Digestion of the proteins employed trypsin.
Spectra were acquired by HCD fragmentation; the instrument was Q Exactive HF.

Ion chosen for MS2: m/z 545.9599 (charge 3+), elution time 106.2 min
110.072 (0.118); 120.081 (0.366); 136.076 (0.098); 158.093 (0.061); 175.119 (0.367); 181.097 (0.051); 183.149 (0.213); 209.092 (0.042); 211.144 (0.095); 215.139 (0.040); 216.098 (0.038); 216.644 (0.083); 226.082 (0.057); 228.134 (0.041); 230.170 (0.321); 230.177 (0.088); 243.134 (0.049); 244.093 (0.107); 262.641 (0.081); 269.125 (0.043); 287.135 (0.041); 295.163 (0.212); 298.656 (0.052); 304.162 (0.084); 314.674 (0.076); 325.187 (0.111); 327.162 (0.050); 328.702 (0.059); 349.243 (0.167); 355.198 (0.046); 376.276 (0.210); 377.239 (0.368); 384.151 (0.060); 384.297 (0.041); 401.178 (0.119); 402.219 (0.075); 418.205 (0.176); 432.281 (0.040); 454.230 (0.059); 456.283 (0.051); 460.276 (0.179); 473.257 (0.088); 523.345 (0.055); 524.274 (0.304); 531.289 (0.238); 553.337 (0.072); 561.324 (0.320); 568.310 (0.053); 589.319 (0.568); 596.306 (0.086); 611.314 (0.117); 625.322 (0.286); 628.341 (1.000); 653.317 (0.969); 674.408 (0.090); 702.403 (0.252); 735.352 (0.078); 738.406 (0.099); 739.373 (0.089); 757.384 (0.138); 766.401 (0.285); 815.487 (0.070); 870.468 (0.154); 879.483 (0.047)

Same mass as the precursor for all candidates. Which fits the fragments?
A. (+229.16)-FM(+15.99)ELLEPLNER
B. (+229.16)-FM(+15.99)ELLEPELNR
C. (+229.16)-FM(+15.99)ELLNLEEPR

Chosen: A ((+229.16)-FM(+15.99)ELLEPLNER).

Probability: 0.99
Identified fragments: y5 at 628.341 | b3 at 653.317 | b3-CH4SO at 589.319 | b1 at 377.239 | y1 at 175.119 | imm. F at 120.081 | tag ion at 230.170 | b2 at 524.274 | a3 at 625.322 | b4 at 766.401 | b4-CH4SO at 702.403 | y4 at 531.289 | internal PL-CO at 183.149 | b2-CH4SO at 460.276 | y3 at 418.205 | a1 at 349.243 | y7 at 870.468 | y6 at 757.384 | y3-NH3 at 401.178 | y5-NH3 at 611.314 | internal PLN at 325.187 | internal NE at 244.093 | a4 at 738.406 | internal PL at 211.144 | y6-H2O at 739.373 | y2 at 304.162 | y5 2+ at 314.674 | b5-CH4SO at 815.487 | y1-NH3 at 158.093 | internal EPLN at 454.230 | internal NE-H2O at 226.082 | internal EL at 243.134 | b5 at 879.483 | y2-NH3 at 287.135 | internal LN at 228.134 | internal EL-CO at 215.139 | internal NE-CO at 216.098